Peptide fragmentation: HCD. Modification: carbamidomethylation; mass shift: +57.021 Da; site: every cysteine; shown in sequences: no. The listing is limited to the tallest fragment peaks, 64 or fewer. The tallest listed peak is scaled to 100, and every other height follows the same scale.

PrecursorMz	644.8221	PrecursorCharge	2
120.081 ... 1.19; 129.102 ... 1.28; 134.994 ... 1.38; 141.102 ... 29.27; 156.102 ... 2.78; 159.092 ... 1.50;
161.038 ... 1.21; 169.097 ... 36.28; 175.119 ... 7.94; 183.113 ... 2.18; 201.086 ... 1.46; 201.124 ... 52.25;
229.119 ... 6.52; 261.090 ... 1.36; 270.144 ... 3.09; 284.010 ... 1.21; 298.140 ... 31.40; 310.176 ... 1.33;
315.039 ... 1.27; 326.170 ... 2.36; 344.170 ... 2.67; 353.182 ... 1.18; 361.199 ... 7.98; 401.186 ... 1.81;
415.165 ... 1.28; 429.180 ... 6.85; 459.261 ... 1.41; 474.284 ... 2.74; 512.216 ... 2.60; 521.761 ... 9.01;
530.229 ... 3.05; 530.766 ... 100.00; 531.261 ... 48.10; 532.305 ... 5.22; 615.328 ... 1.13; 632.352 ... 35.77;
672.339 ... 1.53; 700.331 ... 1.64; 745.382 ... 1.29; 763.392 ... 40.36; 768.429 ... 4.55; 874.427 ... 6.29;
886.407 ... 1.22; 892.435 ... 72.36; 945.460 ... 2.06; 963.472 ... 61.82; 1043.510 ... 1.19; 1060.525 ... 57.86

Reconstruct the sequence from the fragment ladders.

With m/z 644.8221 and charge 2+, the precursor has a neutral mass of 1287.630 Da.

Take water plus a proton (19.018) as the start and read the y series from the C-terminus:
y1 175.119: +156.101 = R
y2 361.199: +186.080 = W
y3 474.284: +113.085 = L/I
y5 632.352: +158.068 = a gap consistent with A + S, or G + T
y6 763.392: +131.040 = M
y7 892.435: +129.043 = E
y8 963.472: +71.037 = A
y9 1060.525: +97.053 = P
Intact peptide (MH+) less the final y ion: 228.11 = a gap consistent with D + L/I, or E + V, or M + P

b ions read from the N-terminal end; the starting point is a proton (1.007):
b2 229.119: +228.112 = a gap consistent with D + L/I, or E + V, or M + P
b3 326.170: +97.051 = P

Together the steps give [228.112 Da]PAEM[158.068 Da]LWR, with each open stretch written as its mass. Mass does not tell L from I, so L stands for either.

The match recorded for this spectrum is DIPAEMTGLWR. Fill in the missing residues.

228.112 Da is DI, whose residues add up to 228.111.
158.068 Da is TG, whose residues add up to 158.069.
Peptide mass: 1287.628 Da (calculated).

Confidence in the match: 99%
Peak annotations: 530.766 = y9++; 892.435 = y7+; 963.472 = y8+; 1060.525 = y9+; 201.124 = a2+; 763.392 = y6+; 169.097 = internal-PA; 632.352 = y5+; 298.140 = internal-PAE; 141.102 = internal-PA-CO; 521.761 = y9-H2O++; 361.199 = y2+; 175.119 = y1+; 429.180 = internal-PAEM; 229.119 = b2+; 874.427 = y7-H2O+; 530.229 = internal-PAEMT; 474.284 = y3+; 344.170 = y2-NH3+; 326.170 = b3+; 945.460 = y8-H2O+; 159.092 = imm(W); 201.086 = internal-AE; 261.090 = internal-EM; 745.382 = y6-H2O+; 615.328 = y5-NH3+